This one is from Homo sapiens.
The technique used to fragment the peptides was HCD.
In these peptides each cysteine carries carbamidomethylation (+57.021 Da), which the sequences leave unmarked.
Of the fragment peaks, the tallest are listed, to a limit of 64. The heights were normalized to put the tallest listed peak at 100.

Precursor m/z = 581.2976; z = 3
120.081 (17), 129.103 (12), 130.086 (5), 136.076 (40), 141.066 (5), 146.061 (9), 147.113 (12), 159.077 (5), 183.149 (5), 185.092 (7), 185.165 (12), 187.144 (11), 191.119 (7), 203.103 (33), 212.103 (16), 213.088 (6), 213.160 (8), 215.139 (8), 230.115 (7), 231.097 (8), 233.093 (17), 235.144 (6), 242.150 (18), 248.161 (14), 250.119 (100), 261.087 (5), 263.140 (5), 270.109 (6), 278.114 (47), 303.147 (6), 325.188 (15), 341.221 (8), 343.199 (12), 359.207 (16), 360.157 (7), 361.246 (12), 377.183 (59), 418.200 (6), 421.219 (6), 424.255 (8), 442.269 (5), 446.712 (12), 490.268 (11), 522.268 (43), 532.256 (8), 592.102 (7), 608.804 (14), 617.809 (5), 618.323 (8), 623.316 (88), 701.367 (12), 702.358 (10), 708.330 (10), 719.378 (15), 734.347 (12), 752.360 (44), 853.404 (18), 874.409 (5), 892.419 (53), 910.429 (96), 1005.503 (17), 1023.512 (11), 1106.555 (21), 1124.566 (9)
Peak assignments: 203.103 is y2, 359.207 is y3, 522.268 is y4, 623.316 is y5, 752.360 is y6, 853.404 is y7, 910.429 is y8, 1023.512 is y9, 1124.566 is y10, 278.114 is b2, 377.183 is b3, 490.268 is b4, 618.323 is b5, 719.378 is b6, 185.092 is y2-H2O, 734.347 is y6-H2O, 418.200 is y7-H2O++, 892.419 is y8-H2O, 446.712 is y8-H2O++, 1005.503 is y9-H2O, 1106.555 is y10-H2O, 617.809 is y11-H2O++, 261.087 is b2-NH3, 360.157 is b3-NH3, 701.367 is b6-H2O, 250.119 is a2, 141.066 is internal GT-H2O, 159.077 is internal GT, 185.165 is internal VL-CO, 187.144 is internal TL-CO, 212.103 is internal QT-H2O, 213.088 is internal TE-H2O, 213.160 is internal VL, 215.139 is internal TL, 230.115 is internal QT, 231.097 is internal TE, 235.144 is internal YV-CO, 242.150 is internal LQ, 263.140 is internal YV, 325.188 is internal LQT-H2O, 341.221 is internal VLQ, 343.199 is internal LQT, 421.219 is internal TYR, 442.269 is internal VLQT, 136.076 is Imm-Y
Sequence: NYVLQTLGTETYRPS (confidence 99%)
Precursor error: +1.6 ppm; Matched intensity: 84%; Bonds covered: 12 of 14; Measured neutral mass: 1740.871 Da